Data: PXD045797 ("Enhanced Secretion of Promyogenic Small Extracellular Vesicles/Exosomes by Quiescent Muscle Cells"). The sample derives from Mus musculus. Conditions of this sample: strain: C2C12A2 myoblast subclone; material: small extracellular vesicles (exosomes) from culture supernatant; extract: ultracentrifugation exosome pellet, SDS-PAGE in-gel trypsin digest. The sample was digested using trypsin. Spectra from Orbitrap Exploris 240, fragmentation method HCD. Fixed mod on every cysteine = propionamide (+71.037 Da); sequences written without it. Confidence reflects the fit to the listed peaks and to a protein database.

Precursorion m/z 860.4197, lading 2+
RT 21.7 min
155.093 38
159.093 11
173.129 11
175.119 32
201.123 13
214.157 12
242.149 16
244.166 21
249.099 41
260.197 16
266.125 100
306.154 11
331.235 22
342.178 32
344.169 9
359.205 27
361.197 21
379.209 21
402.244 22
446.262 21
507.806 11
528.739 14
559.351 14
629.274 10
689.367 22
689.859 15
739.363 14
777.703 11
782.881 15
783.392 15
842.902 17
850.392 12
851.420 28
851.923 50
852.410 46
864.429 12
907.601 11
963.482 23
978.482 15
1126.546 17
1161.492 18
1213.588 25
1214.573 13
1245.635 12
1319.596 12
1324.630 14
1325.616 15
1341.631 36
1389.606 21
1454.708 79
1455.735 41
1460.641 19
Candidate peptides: {"HQIQSYTCEIDALK": "99%"}
Modified residues: only the fixed ones | Molecular formula: C74H118N20O25S | Theoretical neutral mass: 1718.8298 Da | Error: -2.9 ppm | Bonds covered: 9 of 13 | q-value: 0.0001 | Precursor neutral mass: 1718.825 Da | Order taken from the database: H1-Q2, T7-E9, L13-K14
Peaks accounted for:
155.093 38 = none
159.093 11 = none
173.129 11 = none
175.119 32 = none
201.123 13 = none
214.157 12 = int QI-CO
242.149 16 = int QI
244.166 21 = none
249.099 41 = b2-NH3
260.197 16 = y2
266.125 100 = b2
306.154 11 = none
331.235 22 = y3
342.178 32 = none
344.169 9 = none
359.205 27 = none
361.197 21 = b3-H2O
379.209 21 = b3
402.244 22 = none
446.262 21 = y4
507.806 11 = none
528.739 14 = none
559.351 14 = y5
629.274 10 = b10-NH3++
689.367 22 = none
689.859 15 = none
739.363 14 = b6-H2O
777.703 11 = none
782.881 15 = y13-H2O++
783.392 15 = y13-NH3++
842.902 17 = none
850.392 12 = none
851.420 28 = p-H2O++
851.923 50 = p-NH3++
852.410 46 = none
864.429 12 = none
907.601 11 = none
963.482 23 = y8
978.482 15 = none
1126.546 17 = y9
1161.492 18 = b9
1213.588 25 = y10
1214.573 13 = none
1245.635 12 = none
1319.596 12 = none
1324.630 14 = y11-NH3
1325.616 15 = none
1341.631 36 = y11
1389.606 21 = b11
1454.708 79 = y12
1455.735 41 = none
1460.641 19 = b12